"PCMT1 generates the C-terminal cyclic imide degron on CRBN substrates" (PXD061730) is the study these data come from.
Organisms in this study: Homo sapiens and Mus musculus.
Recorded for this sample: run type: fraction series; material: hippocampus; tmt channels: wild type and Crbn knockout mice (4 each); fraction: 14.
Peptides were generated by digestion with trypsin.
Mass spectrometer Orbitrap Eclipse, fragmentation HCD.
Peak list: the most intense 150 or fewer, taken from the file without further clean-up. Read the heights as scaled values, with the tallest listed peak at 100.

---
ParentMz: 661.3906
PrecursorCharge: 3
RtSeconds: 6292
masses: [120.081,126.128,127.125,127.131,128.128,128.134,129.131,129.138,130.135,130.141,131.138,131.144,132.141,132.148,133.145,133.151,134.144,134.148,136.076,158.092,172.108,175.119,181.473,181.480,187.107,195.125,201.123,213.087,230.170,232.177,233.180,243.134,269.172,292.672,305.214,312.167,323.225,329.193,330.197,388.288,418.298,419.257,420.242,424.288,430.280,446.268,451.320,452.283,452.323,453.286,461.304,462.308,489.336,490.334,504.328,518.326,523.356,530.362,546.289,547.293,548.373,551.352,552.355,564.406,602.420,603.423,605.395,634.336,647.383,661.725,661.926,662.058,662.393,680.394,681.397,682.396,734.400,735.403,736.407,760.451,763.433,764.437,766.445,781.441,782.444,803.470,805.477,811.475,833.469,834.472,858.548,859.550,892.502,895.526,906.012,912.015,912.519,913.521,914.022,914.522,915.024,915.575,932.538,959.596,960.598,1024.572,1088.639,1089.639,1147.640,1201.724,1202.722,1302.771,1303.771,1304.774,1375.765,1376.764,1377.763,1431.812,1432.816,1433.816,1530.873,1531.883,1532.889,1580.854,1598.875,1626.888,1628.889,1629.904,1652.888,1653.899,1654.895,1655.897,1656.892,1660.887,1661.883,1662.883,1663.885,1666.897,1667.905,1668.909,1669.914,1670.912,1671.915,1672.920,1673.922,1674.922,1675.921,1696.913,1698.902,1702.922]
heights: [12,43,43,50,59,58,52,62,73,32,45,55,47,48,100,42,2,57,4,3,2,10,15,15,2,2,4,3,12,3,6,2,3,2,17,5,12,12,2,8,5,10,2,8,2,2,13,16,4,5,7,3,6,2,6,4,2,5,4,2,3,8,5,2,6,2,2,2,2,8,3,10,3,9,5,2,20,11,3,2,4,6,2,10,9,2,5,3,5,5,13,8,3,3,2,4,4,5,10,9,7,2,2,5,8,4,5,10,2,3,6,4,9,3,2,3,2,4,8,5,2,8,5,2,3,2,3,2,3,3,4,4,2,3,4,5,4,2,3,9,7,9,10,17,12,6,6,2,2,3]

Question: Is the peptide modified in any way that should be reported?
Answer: Yes, it has a TMTpro tag on the N-terminus and a TMTpro tag on K9.

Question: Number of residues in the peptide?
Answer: It contains 12 residues.

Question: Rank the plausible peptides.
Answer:
- [+304.2071]-FVETIETPK[+304.2071]PGR | 99%

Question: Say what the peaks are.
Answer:
imm F	120.081
reporter	126.128
reporter	127.125
reporter	127.131
reporter	128.128
reporter	128.134
reporter	129.131
reporter	129.138
reporter	130.135
reporter	130.141
reporter	131.138
reporter	131.144
reporter	132.141
reporter	132.148
reporter	133.145
reporter	133.151
reporter	134.144
reporter	134.148
y1-NH3	158.092
y1	175.119
tag ion	305.214
y3-NH3	312.167
y3	329.193
y3 M+1	330.197
a1	424.288
b1	452.283
b1 M+1	453.286
a2	523.356
b2	551.352
b2 M+1	552.355
b3	680.394
b3 M+1	681.397
b3 M+2	682.396
internal-ETPK[+304.2071]	760.451
b4-H2O	763.433
b4	781.441
b4 M+1	782.444
y5	858.548
y5 M+1	859.550
b11-H2O 2+	895.526
y6	959.596
y7	1088.639
y8	1201.724
y9	1302.771
y10	1431.812
y11	1530.873

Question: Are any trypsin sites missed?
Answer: None.

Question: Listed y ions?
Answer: y1, y3, y5, y6, y7, y8, y9, y10 and y11.

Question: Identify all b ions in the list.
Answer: b1, b2, b3 and b4.